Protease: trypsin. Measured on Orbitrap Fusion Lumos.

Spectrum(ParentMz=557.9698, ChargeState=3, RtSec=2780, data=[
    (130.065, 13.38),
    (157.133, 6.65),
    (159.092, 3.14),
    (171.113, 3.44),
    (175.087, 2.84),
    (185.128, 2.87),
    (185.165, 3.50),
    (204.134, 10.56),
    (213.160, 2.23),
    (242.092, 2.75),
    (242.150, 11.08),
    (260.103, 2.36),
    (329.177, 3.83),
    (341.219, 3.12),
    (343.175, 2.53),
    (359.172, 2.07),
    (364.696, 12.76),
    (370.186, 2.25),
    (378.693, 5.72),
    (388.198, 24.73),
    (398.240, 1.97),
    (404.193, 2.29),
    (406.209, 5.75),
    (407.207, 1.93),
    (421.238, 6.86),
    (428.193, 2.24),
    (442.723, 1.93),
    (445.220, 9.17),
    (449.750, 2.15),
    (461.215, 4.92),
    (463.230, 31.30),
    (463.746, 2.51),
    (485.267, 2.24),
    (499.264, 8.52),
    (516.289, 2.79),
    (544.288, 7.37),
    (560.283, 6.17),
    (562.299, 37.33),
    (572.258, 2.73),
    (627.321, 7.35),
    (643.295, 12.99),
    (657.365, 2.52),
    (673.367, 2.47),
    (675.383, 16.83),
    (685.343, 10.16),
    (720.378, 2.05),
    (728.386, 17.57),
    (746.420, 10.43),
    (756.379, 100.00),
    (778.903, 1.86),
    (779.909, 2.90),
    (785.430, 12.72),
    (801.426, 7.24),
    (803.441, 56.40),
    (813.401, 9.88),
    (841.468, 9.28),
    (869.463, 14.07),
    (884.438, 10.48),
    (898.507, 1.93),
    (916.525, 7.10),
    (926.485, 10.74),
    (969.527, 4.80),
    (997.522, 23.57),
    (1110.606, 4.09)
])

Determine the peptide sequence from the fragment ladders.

For the precursor at m/z 557.9698 in charge state 3+, the neutral mass is 1670.888 Da.

The y-ion series, read from the C-terminus, with a start of 19.018 (water plus a proton):
y2 204.134: +185.116 = perhaps G + K (order unknown)
y 406.209: +202.075 = perhaps A + M, or D + S (order unknown)
y 463.230: +57.021 = G
y 562.299: +99.069 = V
y 675.383: +113.084 = L/I
y 746.420: +71.037 = A
y 803.441: +57.021 = G
y 916.525: +113.084 = L/I
Taking the last y ion from MH+ leaves 755.37 = unidentified residues

b series, N-terminal end first, starting from the mass of a proton (1.007):
b 499.264: +498.257 = unidentified residues
b 685.343: +186.079 = W
b 756.379: +71.036 = A
b 869.463: +113.084 = L/I
b 926.485: +57.022 = G
b 997.522: +71.037 = A
b 1110.606: +113.084 = L/I

These steps get as far as <498.257>WALGALVG<202.075><185.116>, leaving the gaps open. Leu and Ile weigh the same, so both are written L.

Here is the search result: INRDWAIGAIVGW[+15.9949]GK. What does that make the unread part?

498.257: INRD, 498.255 by calculation
202.075: W[+15.9949], 202.074 by calculation
185.116: GK, 185.116 by calculation
Its calculated mass is 1670.889 Da, and the precursor gives 1670.888.

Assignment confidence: 90%
Marked peaks:
204.13,y2
406.21,y3
463.23,y4
562.30,y5
675.38,y6
746.42,y7
803.44,y8
916.53,y9
779.91,y14²⁺
499.26,b4
685.34,b5
343.18,b5²⁺
756.38,b6
378.69,b6²⁺
869.46,b7
926.49,b8
463.75,b8²⁺
997.52,b9
1110.61,b10
388.20,y3-H2O
445.22,y4-H2O
728.39,a6
841.47,a7
969.53,a9
157.13,AI-CO internal
171.11,IG internal
185.13,AI internal
185.17,IV-CO internal
213.16,IV internal
242.15,AIG internal
260.10,GW[+15.9949] internal
341.22,GAIV internal
359.17,VGW[+15.9949] internal
572.26,NRDW internal
159.09,imm W